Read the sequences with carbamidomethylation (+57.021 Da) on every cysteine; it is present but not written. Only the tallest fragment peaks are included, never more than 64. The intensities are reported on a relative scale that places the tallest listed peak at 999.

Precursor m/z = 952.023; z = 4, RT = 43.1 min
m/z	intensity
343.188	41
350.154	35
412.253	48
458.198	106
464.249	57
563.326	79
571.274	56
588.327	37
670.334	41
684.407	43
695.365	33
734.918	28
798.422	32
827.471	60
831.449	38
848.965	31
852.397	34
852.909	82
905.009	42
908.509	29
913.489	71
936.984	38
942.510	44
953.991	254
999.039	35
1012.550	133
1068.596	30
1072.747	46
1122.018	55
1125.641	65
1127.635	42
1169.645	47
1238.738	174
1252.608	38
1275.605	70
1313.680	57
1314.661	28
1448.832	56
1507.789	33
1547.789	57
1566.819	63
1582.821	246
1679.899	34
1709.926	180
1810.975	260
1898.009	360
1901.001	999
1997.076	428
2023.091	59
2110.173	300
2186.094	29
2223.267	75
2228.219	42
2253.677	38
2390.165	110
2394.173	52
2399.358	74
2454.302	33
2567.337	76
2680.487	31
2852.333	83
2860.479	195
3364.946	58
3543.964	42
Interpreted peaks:
y(6)	684.41
y(14)	1448.83
y(17)	1709.93
y(18)	1810.98
y(19)	1898.01
y(20)	1997.08
y(20)(2+)	999.04
y(21)	2110.17
y(22)	2223.27
y(23)(2+)	1169.65
y(25)	2567.34
y(34)	3543.96
b(5)	588.33
b(6)(2+)	343.19
b(8)	913.49
b(9)	1012.55
b(10)	1125.64
b(10)(2+)	563.33
b(11)	1238.74
b(14)	1582.82
b(16)(2+)	905.01
Plausible peptides:
- NFLGRPVEVLLNDDLIVSTGFGSGLATVHVTTVVHK - 90%
Formula: C172H278N46O51; Matched intensity: 45%; From protein: Complement C5 (C5, P01031); Protein positions: 1332-1367; Order taken from the database: N1-F2, L3-R5, V7-E8, N12-D13, G20-G22, S23-V30, T31-K36

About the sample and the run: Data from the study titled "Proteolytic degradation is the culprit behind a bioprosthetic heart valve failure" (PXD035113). Sampled organism(s): Homo sapiens. Protease for the digest: trypsin. The mass spectrometer used for acquisition was maXis.